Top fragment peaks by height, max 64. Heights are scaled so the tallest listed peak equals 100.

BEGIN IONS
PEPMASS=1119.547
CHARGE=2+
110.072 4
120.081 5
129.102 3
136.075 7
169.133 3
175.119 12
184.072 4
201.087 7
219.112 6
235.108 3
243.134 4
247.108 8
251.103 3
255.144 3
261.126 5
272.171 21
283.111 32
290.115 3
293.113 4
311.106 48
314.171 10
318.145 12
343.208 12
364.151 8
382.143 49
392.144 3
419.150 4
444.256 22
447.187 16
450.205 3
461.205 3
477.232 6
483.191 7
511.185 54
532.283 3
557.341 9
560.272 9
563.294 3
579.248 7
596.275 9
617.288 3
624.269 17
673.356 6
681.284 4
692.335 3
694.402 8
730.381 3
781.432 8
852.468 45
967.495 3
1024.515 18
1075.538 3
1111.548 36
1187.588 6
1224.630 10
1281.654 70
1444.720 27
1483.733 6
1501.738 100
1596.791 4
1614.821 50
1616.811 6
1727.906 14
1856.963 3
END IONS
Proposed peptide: M[+15.9949]YAEILGYGLSGDASHITAPR [near certain]
Share of listed intensity explained: 90%; Bond coverage: 19 of 20; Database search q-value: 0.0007; Neutral mass: 2237.079 Da; Stretches of unproven order: M1-Y2
Peaks accounted for: [(110.07, "Imm-H"), (136.08, "Imm-Y"), (175.12, "y1"), (201.09, "internal-AE"), (235.11, "internal-YA"), (243.13, "internal-EI"), (247.11, "b2-CH4SO"), (255.14, "y2-NH3"), (272.17, "y2"), (283.11, "a2"), (311.11, "b2"), (314.17, "internal-AEI"), (318.15, "b3-CH4SO"), (343.21, "y3"), (364.15, "internal-YAE"), (382.14, "b3"), (444.26, "y4"), (447.19, "b4-CH4SO"), (477.23, "internal-YAEI"), (483.19, "a4"), (511.19, "b4"), (557.34, "y5"), (560.27, "b5-CH4SO"), (596.28, "a5"), (624.27, "b5"), (673.36, "b6-CH4SO"), (694.40, "y6"), (730.38, "b7-CH4SO"), (781.43, "y7"), (852.47, "y8"), (967.50, "y9"), (1024.52, "y10"), (1111.55, "y11"), (1224.63, "y12"), (1281.65, "y13"), (1444.72, "y14"), (1483.73, "y15-H2O"), (1501.74, "y15"), (1614.82, "y16"), (1727.91, "y17"), (1856.96, "y18")]

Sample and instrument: The study's record names Spodoptera frugiperda and Trichoplusia ni. Experimental condition: strain: Sf21; material: cells; extract: tryptic peptides, high pH reversed-phase prefractionated; method: MaxQuant Andromeda peak list, HCD FTMS. Cleaved with trypsin. The peak lists were processed by MaxQuant, which moves fragments of known charge to their 1+ m/z.